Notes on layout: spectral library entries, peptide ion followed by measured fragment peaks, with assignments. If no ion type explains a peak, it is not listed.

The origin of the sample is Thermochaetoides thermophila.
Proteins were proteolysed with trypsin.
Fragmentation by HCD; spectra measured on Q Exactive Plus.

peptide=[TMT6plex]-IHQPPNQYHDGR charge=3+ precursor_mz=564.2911
(110.071 49) imm. H
(230.170 31) tag ion
(232.140 57) y2
(304.689 62) b3^2
(315.258 12) a1
(343.253 26) b1
(480.312 97) b2
(484.225 26) y4
(493.725 19) y8^2
(533.738 15) y9-NH3^2
(542.251 78) y9^2
(558.616 14) prec-NH3^3
(580.375 24) a3
(608.370 100) b3
(647.288 30) y5
(775.345 15) y6
(889.390 29) y7
(986.442 73) y8
(1083.495 35) y9
Probability: 0.99

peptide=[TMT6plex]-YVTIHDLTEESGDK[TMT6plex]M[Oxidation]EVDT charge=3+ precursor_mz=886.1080
(110.071 22) imm. H
(230.169 19) tag ion
(253.093 10) HD internal
(422.249 14) b5^2
(479.762 100) b6^2
(492.299 5) b2
(536.304 20) b7^2
(577.823 26) b8-H2O^2
(586.828 8) b8^2
(593.348 20) b3
(642.342 8) b9-H2O^2
(642.846 8) b9-H2O^2 isotope
(651.349 11) b9^2
(688.422 9) b4-H2O
(706.433 40) b4
(715.869 13) b10^2
(843.492 10) b5
(958.521 11) b6
(1075.541 7) y8-CH4SO
(1162.576 9) y9-CH4SO
(1226.572 6) y9
(1291.614 6) y10-CH4SO
Probability: 0.99

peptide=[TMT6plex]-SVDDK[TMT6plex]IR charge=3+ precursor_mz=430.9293
(112.087 16) imm. R-NH3
(158.092 26) y1-NH3
(175.119 100) y1
(230.170 63) tag ion
(323.233 29) y3^2
(380.746 39) y4^2
(502.293 42) b5^2
(531.296 36) b3
(646.324 42) b4
Probability: 0.95

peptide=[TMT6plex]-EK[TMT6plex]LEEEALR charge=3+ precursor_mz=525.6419
(175.119 56) y1
(230.170 73) tag ion
(359.239 21) y3
(479.802 22) b4^2
(488.282 15) y4
(519.972 11) prec-NH3^3
(544.323 32) b5^2
(608.845 96) b6^2
(617.323 12) y5
(644.363 100) b7^2
(700.904 31) b8^2
Probability: 0.99

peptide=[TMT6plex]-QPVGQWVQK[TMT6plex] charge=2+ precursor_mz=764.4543
(230.169 54) tag ion
(330.233 32) a1
(358.228 82) b1
(376.274 25) y1
(382.208 6) PVGQ internal
(455.279 5) b2
(504.333 25) y2
(526.353 6) a3
(554.348 12) b3
(568.287 5) PVGQW internal
(585.844 13) y8^2
(603.402 22) y3
(611.370 6) b4
(667.356 5) PVGQWV internal
(711.431 4) a5
(739.430 15) b5
(755.943 19) prec-NH3^2
(789.481 20) y4
(917.540 5) y5
(925.507 13) b6
(974.561 29) y6
(1024.576 10) b7
(1073.632 6) y7
(1152.635 8) b8
(1170.680 100) y8
Probability: 0.99

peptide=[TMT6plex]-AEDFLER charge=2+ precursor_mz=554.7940
(120.080 8) imm. F
(158.092 9) y1-NH3
(175.118 71) y1
(230.170 25) tag ion
(287.134 10) y2-NH3
(301.206 7) b1
(304.161 5) y2
(430.248 11) b2
(545.276 100) b3
(545.790 7) prec-H2O^2
(564.312 76) y4
(679.339 12) y5
(692.344 68) b4
(777.431 9) a5
(805.428 44) b5
(808.383 11) y6
(906.476 9) a6
(934.472 41) b6
Probability: 0.99